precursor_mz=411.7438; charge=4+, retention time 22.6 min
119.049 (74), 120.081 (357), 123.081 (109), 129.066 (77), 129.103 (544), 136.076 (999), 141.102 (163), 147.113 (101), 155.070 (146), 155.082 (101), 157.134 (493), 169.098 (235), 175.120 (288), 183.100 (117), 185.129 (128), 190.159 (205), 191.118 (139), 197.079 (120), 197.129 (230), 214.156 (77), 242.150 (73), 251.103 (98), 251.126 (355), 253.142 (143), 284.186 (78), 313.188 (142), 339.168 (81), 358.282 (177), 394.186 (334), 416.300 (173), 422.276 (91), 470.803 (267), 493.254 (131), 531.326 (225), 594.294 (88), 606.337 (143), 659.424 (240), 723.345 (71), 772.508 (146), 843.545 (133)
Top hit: ALQIDYPALKDKIR, probability 0.99
PTMs: none
Elemental formula: C75H126N20O21
Theoretical neutral mass: 1642.9406 Da
Mass error: +3.3 ppm
Backbone bonds with an ion: 9 of 13
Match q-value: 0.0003
Order taken from the database: A1-L2, I4-Y6, K12-I13
Assignments:
119.049 74 ?
120.081 357 ?
123.081 109 ?
129.066 77 ?
129.103 544 ?
136.076 999 immonium Y
141.102 163 int PA-CO
147.113 101 ?
155.070 146 ?
155.082 101 ?
157.134 493 a2
169.098 235 int PA
175.120 288 y1
183.100 117 ?
185.129 128 b2
190.159 205 ?
191.118 139 ?
197.079 120 ?
197.129 230 ?
214.156 77 int LQ-CO
242.150 73 int LQ
251.103 98 ?
251.126 355 ?
253.142 143 ?
284.186 78 ?
313.188 142 b3
339.168 81 ?
358.282 177 ?
394.186 334 ?
416.300 173 y3
422.276 91 y7++
470.803 267 y8++
493.254 131 ?
531.326 225 y4
594.294 88 ?
606.337 143 ?
659.424 240 y5
723.345 71 ?
772.508 146 y6
843.545 133 y7

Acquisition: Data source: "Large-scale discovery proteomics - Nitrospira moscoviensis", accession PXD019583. Species sampled: Nitrospira moscoviensis. Enzyme used for proteolysis: trypsin. The measurements were made on Q Exactive.